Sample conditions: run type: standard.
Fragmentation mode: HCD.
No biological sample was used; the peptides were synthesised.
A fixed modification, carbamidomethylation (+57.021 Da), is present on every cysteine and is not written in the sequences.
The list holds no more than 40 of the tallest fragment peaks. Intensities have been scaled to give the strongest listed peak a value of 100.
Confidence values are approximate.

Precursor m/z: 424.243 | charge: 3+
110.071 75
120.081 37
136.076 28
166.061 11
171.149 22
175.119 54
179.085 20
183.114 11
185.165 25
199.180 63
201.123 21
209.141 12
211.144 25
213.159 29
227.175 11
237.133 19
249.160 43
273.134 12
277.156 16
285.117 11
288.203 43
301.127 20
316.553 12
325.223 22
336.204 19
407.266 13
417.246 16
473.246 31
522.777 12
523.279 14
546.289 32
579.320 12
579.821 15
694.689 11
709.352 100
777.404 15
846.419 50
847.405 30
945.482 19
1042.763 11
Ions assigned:
| m/z | ion |
|---|---|
| 175.119 | y1 |
| 288.203 | y2 |
| 417.246 | y3 |
| 546.289 | y4 |
| 709.352 | y5 |
| 846.419 | y6 |
| 945.482 | y7 |
| 473.246 | y7^2+ |
| 522.777 | y8^2+ |
| 579.320 | y9^2+ |
| 227.175 | b2 |
| 199.180 | a2 |
| 185.165 | LV-CO internal |
| 209.141 | VH-CO internal |
| 213.159 | LV internal |
| 237.133 | VH internal |
| 273.134 | HY-CO internal |
| 301.127 | HY internal |
| 336.204 | VVH internal |
| 110.071 | imm H |
| 136.076 | imm Y |
| 523.279 | y8^2+ isotope |
| 579.821 | y9^2+ isotope |
Proposed peptide: LLVVHYEELR - 99%
Molecular formula: C59H95N15O16
Observed mass: 1269.707 Da